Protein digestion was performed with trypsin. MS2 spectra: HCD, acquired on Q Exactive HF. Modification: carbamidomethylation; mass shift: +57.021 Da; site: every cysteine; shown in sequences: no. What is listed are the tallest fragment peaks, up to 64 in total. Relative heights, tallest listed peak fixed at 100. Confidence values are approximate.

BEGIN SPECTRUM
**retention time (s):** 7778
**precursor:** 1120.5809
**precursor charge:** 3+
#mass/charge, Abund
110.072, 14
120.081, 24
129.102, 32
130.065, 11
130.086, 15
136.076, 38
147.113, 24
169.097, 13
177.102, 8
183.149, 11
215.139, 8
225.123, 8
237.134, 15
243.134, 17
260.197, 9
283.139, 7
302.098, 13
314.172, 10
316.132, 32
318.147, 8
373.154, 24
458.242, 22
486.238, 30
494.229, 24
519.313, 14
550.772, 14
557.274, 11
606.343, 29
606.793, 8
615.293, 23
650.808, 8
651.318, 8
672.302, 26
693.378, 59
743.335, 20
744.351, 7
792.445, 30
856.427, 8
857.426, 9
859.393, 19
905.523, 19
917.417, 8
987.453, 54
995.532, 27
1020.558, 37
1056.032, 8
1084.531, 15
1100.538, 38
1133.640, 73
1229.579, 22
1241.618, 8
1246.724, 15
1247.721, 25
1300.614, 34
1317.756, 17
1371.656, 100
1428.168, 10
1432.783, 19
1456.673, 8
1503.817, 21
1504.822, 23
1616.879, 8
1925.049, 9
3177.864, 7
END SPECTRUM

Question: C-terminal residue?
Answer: Residue: lysine (K).

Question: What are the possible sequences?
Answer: HVTFSTADGALEAAPAM(ox)GIADAILDLVSSGTTLK
ID confidence: very likely

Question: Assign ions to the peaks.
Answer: 147.11 y1; 260.20 y2; 519.31 y5; 606.34 y6; 693.38 y7; 792.45 y8; 905.52 y9; 1020.56 y10; 1133.64 y11; 1246.72 y12; 1317.76 y13; 1432.78 y14; 1503.82 y15; 237.13 b2; 859.39 b8; 987.45 b10; 494.23 b10(2+); 1100.54 b11; 550.77 b11(2+); 1229.58 b12; 615.29 b12(2+); 1300.61 b13; 650.81 b13(2+); 1371.66 b14; 129.10 y1-H2O; 130.09 y1-NH3; 1925.05 y20-CH4SO; 169.10 int. AP; 215.14 int. TL; 225.12 int. LE-H2O; 243.13 int. LE; 314.17 int. ALE; 316.13 int. PAM(ox); 318.15 int. M(ox)GI; 373.15 int. PAM(ox)G; 486.24 int. PAM(ox)GI; 557.27 int. PAM(ox)GIA; 110.07 immonium H; 120.08 immonium F; 1504.82 y15 isotope

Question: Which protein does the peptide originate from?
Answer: ATP phosphoribosyltransferase 2, chloroplastic (HISN1B, Q8GSJ1, Arabidopsis thaliana), residues 228 to 261 (other genes whose proteins hold it: 3).

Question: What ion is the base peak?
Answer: m/z 1371.656 is due to b14, that is, the first 14 residues (HVTFSTADGALEAA), charge 1+.

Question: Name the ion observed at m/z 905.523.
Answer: That's y9 at m/z 905.523, in other words the last 9 residues (LVSSGTTLK), charge 1+.